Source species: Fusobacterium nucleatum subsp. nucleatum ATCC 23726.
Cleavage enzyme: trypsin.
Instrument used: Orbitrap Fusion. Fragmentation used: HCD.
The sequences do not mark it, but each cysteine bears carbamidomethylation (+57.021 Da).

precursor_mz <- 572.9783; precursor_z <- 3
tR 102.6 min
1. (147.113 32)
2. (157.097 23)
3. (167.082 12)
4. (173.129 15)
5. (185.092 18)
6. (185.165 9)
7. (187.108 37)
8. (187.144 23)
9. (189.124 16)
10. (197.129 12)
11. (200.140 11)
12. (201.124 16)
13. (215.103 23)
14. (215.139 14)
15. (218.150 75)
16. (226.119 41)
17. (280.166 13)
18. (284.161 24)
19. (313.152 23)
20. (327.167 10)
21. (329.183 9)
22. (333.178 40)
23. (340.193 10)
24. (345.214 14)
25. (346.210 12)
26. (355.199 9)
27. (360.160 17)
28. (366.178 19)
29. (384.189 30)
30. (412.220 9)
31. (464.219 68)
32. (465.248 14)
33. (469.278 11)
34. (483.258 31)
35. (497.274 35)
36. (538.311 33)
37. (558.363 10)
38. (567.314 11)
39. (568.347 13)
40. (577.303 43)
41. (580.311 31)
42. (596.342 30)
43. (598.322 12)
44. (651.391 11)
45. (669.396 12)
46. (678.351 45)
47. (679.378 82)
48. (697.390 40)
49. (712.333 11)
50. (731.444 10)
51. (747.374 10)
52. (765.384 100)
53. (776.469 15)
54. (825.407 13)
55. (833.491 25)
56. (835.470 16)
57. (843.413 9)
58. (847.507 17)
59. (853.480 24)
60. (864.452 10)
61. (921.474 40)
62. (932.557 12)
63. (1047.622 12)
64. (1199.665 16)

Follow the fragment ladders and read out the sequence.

The precursor's neutral mass is 1715.913 Da, given m/z 572.9783 and charge 3+.

y series, reading in from the C-terminus, initial value water plus a proton (19.018):
y1 147.113: +128.095 = K
y2 218.150: +71.037 = A
y3 333.178: +115.028 = D
y4 464.219: +131.041 = M
y5 577.303: +113.084 = L/I
y6 678.351: +101.048 = T
y7 765.384: +87.033 = S
y8 864.452: +99.068 = V
y9 921.474: +57.022 = G
Beyond the last y ion, up to the whole peptide (MH+): 795.45 = an unassigned stretch

With a proton (1.007) as the starting point, the b ladder from the N-terminus reads:
b2 197.129: +196.122 = a gap, perhaps P + V
b4 412.220: +215.091 = a gap, perhaps N + T, or Q + S
b5 483.258: +71.038 = A
b6 596.342: +113.084 = L/I
b7 697.390: +101.048 = T
b 853.480: +156.090 = a gap, perhaps R, or G + V

Given the precursor mass, the b ion at 697.390 and the y ion at 921.474 break bonds that are 99.06 apart: V

That gives <196.122><215.091>ALTVGVSTLMDAK; these steps do not settle the rest. Any L could be I.

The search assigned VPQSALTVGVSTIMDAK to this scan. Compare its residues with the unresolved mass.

VP accounts for the 196.122 gap (calc. 196.121).
QS accounts for the 215.091 gap (calc. 215.091).
The whole peptide comes to 1715.913 Da, against 1715.913 measured.

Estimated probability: 99%
Marked peaks: y7 at 765.384 | b7-H2O at 679.378 | y2 at 218.150 | y4 at 464.219 | y6 at 678.351 | y5 at 577.303 | int(PQ) at 226.119 | y9 at 921.474 | b7 at 697.390 | y3 at 333.178 | int(VS) at 187.108 | int(PQSAL) at 497.274 | y1 at 147.113 | b5 at 483.258 | int(PQSA) at 384.189 | b6 at 596.342 | b9 at 853.480 | int(LT-CO) at 187.144 | int(VG) at 157.097 | int(PQS) at 313.152 | int(IMD) at 360.160 | y2-NH3 at 201.124 | b9-H2O at 835.470 | int(LT) at 215.139 | b5-H2O at 465.248 | a6 at 568.347 | a7 at 669.396 | int(PQSALT) at 598.322 | b2 at 197.129 | y2-H2O at 200.140 | y8 at 864.452 | y7-H2O at 747.374 | b4 at 412.220